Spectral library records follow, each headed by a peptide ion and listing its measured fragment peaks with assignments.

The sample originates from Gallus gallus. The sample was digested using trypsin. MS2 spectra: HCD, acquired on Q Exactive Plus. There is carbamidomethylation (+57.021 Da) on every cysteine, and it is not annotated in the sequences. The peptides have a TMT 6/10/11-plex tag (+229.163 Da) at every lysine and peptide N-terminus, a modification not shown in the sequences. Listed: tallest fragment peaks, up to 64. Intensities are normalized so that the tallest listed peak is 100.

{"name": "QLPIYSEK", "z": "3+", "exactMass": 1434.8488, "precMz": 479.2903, "productMz": [102.055, 119.049, 120.081, 136.075, 154.049, 175.155, 176.159, 178.085, 179.618, 183.148, 188.159, 189.086, 211.143, 217.081, 222.161, 223.107, 230.169, 230.192, 233.091, 236.159, 244.157, 248.180, 251.102, 284.685, 287.191, 330.232, 357.225, 358.227, 358.273, 375.271, 376.274, 406.263, 434.260, 443.316, 470.310, 471.311, 487.307, 504.321, 505.317, 523.340, 524.373, 550.838, 568.282, 568.364, 574.335, 581.327, 591.345, 592.348, 599.340, 602.332, 653.451, 670.410, 680.444, 681.447, 727.430, 737.399, 754.401, 755.411, 798.472, 799.477, 844.504, 868.491], "intensity": [2, 6, 2, 86, 1, 1, 3, 1, 1, 4, 2, 4, 1, 2, 4, 5, 25, 1, 2, 3, 3, 3, 2, 4, 1, 5, 2, 45, 1, 2, 39, 1, 2, 8, 4, 100, 4, 1, 22, 2, 2, 1, 1, 14, 4, 1, 2, 47, 1, 2, 13, 1, 1, 35, 3, 6, 1, 21, 5, 11, 2, 1], "assignment": ["imm E", "", "", "imm Y", "", "", "", "", "", "internal LP-28", "", "internal SE-28", "internal LP", "internal SE", "", "internal YS-28", "tag ion", "", "internal YS-18", "", "y2-18^2", "", "internal YS", "", "", "a1", "", "b1", "", "", "y1", "", "", "a2", "", "b2", "y2-18", "", "y2", "", "", "", "", "b3", "y3-18", "", "", "y3", "", "", "a4", "", "", "b4", "", "y4-18", "", "y4", "", "", "b5", "y5"]}
Confidence in the match: near certain, 99%

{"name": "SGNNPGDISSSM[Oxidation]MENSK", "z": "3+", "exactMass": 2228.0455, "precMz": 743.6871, "productMz": [110.071, 120.081, 125.903, 175.119, 201.124, 230.169, 235.073, 248.180, 257.213, 270.108, 299.062, 314.286, 361.027, 376.274, 383.194, 427.696, 436.203, 463.306, 488.258, 513.334, 574.312, 577.349, 594.335, 602.309, 617.384, 651.362, 681.857, 689.977, 700.884, 706.388, 711.387, 711.874, 729.412, 828.942, 837.436, 871.405, 921.452, 984.482, 1000.029, 1007.485, 1035.566, 1036.075, 1036.558, 1037.059, 1077.155, 1181.543, 1605.099], "intensity": [16, 16, 13, 19, 12, 79, 19, 20, 12, 39, 17, 14, 15, 67, 16, 33, 17, 39, 19, 17, 14, 36, 31, 96, 17, 20, 15, 17, 24, 53, 27, 33, 17, 15, 38, 100, 15, 24, 18, 23, 14, 62, 18, 34, 15, 15, 16], "assignment": ["", "", "", "", "", "tag ion", "", "", "", "internal PGD", "", "", "", "y1", "internal PGDI", "", "", "y2", "b3", "", "a4", "y3", "", "b4", "", "", "", "", "", "y4", "", "", "", "", "y5", "b7", "", "b8", "", "", "", "", "", "", "", "", ""]}
Confidence in the match: very likely, 95%
Not ruled out: SGNNPGDISSSMM[Oxidation]ENSK | long shot, 5%

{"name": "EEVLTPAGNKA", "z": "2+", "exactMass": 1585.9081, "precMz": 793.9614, "productMz": [158.868, 175.156, 188.159, 229.167, 230.170, 248.180, 331.217, 359.212, 393.735, 447.311, 460.258, 487.253, 488.254, 559.327, 561.356, 586.326, 587.322, 618.377, 628.342, 629.342, 669.421, 672.407, 689.416, 697.419, 699.401, 700.406, 700.531, 715.427, 735.440, 749.434, 757.428, 758.441, 758.572, 758.932, 768.451, 769.439, 771.456, 771.945, 773.458, 783.444, 784.954, 785.451, 786.465, 800.452, 801.453, 843.487, 869.497, 887.513, 956.563, 969.546, 1000.594, 1026.563, 1099.662, 1140.610, 1210.701, 1228.705, 1229.687, 1341.739, 1357.753, 1411.762, 1412.764, 1413.786, 1428.790, 1429.789], "intensity": [2, 4, 5, 2, 47, 2, 10, 28, 3, 8, 11, 3, 59, 14, 7, 3, 51, 17, 2, 6, 2, 5, 7, 3, 2, 52, 2, 3, 8, 10, 11, 15, 2, 6, 3, 3, 2, 11, 8, 11, 13, 22, 100, 3, 53, 5, 2, 34, 2, 6, 25, 3, 10, 5, 2, 9, 2, 2, 5, 4, 6, 2, 14, 33], "assignment": ["", "", "", "", "tag ion", "", "a1", "b1", "y6^2", "y2", "a2", "", "b2", "a3", "y3", "", "b3", "y4", "", "", "", "a4", "y5", "internal PAGNK", "", "b4", "", "", "", "b10^2", "", "", "", "", "", "y6-17", "", "", "a5", "b5-18", "precursor-18^2", "precursor-17^2", "y6", "", "b5", "", "y7-18", "y7", "", "b7", "y8", "b8", "y9", "b9", "y10-18", "y10", "", "", "", "", "", "", "", ""]}
Confidence in the match: near certain, 99%